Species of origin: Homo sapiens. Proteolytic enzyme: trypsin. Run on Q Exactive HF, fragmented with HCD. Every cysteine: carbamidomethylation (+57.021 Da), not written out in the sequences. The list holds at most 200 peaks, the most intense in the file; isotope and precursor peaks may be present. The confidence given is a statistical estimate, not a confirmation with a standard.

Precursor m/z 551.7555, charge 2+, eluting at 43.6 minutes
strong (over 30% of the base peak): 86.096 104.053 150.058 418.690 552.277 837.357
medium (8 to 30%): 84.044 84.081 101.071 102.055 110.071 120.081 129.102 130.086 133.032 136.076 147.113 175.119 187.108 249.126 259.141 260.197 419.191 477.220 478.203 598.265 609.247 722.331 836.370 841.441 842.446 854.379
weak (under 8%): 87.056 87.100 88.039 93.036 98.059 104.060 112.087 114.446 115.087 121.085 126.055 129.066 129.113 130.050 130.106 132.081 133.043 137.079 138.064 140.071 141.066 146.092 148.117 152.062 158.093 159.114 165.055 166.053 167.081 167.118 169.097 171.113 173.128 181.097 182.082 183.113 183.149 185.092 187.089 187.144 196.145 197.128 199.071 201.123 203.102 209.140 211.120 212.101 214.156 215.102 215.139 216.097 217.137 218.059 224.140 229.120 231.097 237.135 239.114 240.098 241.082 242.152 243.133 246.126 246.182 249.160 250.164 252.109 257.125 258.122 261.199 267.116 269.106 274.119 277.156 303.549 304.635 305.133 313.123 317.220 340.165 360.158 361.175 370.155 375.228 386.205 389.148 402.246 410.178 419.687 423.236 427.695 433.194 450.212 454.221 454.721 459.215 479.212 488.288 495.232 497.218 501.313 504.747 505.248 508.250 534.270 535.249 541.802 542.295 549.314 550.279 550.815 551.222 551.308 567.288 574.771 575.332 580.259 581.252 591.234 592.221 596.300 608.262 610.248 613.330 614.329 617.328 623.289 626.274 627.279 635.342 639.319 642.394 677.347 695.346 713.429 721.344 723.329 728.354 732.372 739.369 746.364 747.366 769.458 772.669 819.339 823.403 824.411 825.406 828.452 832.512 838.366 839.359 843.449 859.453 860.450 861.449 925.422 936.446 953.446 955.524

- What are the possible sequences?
  1) QQTHMLDVM (prob. 0.95)

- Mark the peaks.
  84.044 (Imm-Q-NH3), 86.096 (Imm-L/I), 87.100 (Imm-L/I isotope), 88.039 (Imm-D), 101.071 (a1), 104.053 (Imm-M), 110.071 (Imm-H), 150.058 (y1), 187.108 (int. DV-CO), 201.123 (int. LD-CO), 215.102 (int. DV), 229.120 (int. LD), 239.114 (b2-H2O), 240.098 (b2-NH3), 249.126 (y2), 257.125 (b2), 269.106 (int. HM), 304.635 (b5-H2O++), 305.133 (b5-H2O++ isotope), 340.165 (b3-H2O), 360.158 (int. MLD), 361.175 (b6-H2O++), 370.155 (int. THM), 418.690 (b7-H2O++), 419.191 (b7-H2O++ isotope), 427.695 (b7++), 477.220 (b4-H2O), 478.203 (b4-NH3), 495.232 (b4), 497.218 (int. HMLD), 608.262 (b5-H2O), 609.247 (b5-NH3), 610.248 (b5-NH3 isotope), 626.274 (b5), 627.279 (b5 isotope), 721.344 (b6-H2O), 722.331 (b6-NH3), 723.329 (b6-NH3 isotope), 739.369 (b6), 836.370 (b7-H2O), 837.357 (b7-NH3), 838.366 (b7-NH3 isotope), 854.379 (b7), 953.446 (b8)

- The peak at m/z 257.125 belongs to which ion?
  Identity of m/z 257.125: b2 - the first 2 residues (QQ), charge 1+.